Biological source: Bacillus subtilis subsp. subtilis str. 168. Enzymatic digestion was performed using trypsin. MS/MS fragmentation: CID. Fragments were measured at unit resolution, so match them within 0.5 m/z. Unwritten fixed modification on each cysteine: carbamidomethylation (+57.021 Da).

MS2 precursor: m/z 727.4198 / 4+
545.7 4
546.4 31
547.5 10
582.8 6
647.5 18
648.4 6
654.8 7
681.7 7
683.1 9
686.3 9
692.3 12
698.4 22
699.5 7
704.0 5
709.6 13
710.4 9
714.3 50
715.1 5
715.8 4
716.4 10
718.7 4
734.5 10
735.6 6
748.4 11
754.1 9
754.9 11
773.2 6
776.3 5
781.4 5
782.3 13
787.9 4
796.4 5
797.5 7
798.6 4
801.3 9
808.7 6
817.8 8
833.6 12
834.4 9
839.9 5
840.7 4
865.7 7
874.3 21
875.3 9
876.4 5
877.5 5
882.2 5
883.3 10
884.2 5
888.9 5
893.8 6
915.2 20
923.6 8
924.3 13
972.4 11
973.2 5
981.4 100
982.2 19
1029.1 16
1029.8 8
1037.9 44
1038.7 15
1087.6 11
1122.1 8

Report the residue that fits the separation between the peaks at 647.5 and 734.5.
Between the peaks lies a gap of 87.0, matching serine (S), for which the residue mass is 87.0.

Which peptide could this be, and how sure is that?
LNGSIELAPLIGLADRIVDIVSTGQTLK (prob. 99%)

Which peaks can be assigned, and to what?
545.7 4 unassigned
546.4 31 y5
547.5 10 y5 iso1
582.8 6 unassigned
647.5 18 y6
648.4 6 y6 iso1
654.8 7 unassigned
681.7 7 unassigned
683.1 9 unassigned
686.3 9 unassigned
692.3 12 unassigned
698.4 22 unassigned
699.5 7 unassigned
704.0 5 unassigned
709.6 13 unassigned
710.4 9 unassigned
714.3 50 unassigned
715.1 5 unassigned
715.8 4 unassigned
716.4 10 y7-H2O
718.7 4 unassigned
734.5 10 y7
735.6 6 y7 iso1
748.4 11 unassigned
754.1 9 unassigned
754.9 11 unassigned
773.2 6 y14^2+
776.3 5 unassigned
781.4 5 unassigned
782.3 13 unassigned
787.9 4 unassigned
796.4 5 unassigned
797.5 7 unassigned
798.6 4 unassigned
801.3 9 unassigned
808.7 6 unassigned
817.8 8 b16^2+
833.6 12 y8
834.4 9 unassigned
839.9 5 unassigned
840.7 4 unassigned
865.7 7 unassigned
874.3 21 b17^2+
875.3 9 unassigned
876.4 5 unassigned
877.5 5 unassigned
882.2 5 unassigned
883.3 10 unassigned
884.2 5 unassigned
888.9 5 unassigned
893.8 6 unassigned
915.2 20 unassigned
923.6 8 unassigned
924.3 13 unassigned
972.4 11 b19-H2O^2+
973.2 5 unassigned
981.4 100 b19^2+
982.2 19 unassigned
1029.1 16 unassigned
1029.8 8 unassigned
1037.9 44 b20^2+
1038.7 15 unassigned
1087.6 11 b21^2+
1122.1 8 unassigned

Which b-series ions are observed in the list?
b16, b17, b19, b20 and b21.

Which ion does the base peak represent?
The peak at m/z 981.4 comes from b19^2+, that is, the first 19 residues (LNGSIELAPLIGLADRIVD), charge 2+.

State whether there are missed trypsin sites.
Cleavage did not occur after R16; the total is 1.

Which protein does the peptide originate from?
ATP phosphoribosyltransferase (hisG, O34520), residues 138 to 165.